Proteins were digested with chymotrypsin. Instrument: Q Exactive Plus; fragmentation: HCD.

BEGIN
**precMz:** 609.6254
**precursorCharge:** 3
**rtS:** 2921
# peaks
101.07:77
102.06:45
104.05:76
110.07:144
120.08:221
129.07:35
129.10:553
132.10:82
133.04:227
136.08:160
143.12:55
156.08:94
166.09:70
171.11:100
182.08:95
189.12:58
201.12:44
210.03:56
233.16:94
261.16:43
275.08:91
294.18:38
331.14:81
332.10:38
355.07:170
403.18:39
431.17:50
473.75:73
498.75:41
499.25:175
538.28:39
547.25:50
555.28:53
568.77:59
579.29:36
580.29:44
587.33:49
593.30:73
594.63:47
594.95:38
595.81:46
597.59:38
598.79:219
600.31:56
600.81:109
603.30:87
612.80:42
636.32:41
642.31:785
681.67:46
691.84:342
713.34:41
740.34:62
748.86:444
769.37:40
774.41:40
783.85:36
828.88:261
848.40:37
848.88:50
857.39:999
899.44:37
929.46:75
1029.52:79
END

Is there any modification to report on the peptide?
Yes, the peptide has carbamidomethylation on C3.

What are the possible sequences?
- IGC[Carbamidomethyl]NVSSYPGRNAREF - 0.99

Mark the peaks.
y15(2+) 857.39
y11(2+) 642.31
y13(2+) 748.86
y12(2+) 691.84
y14(2+) 828.88
imm. C(cam) 133.04
imm. F 120.08
y10(2+) 598.79
imm. Y 136.08
b2 171.11
internal C[Carbamidomethyl]N 275.08
b3 331.14
y8-NH3 929.46
y8(2+) 473.75
y1 166.09
y13-NH3(2+) 740.34
a2 143.12
y9(2+) 555.28
y15-NH3(2+) 848.88
internal GC[Carbamidomethyl]NV 431.17
imm. E 102.06
y6-H2O 774.41
internal GC[Carbamidomethyl]N 332.10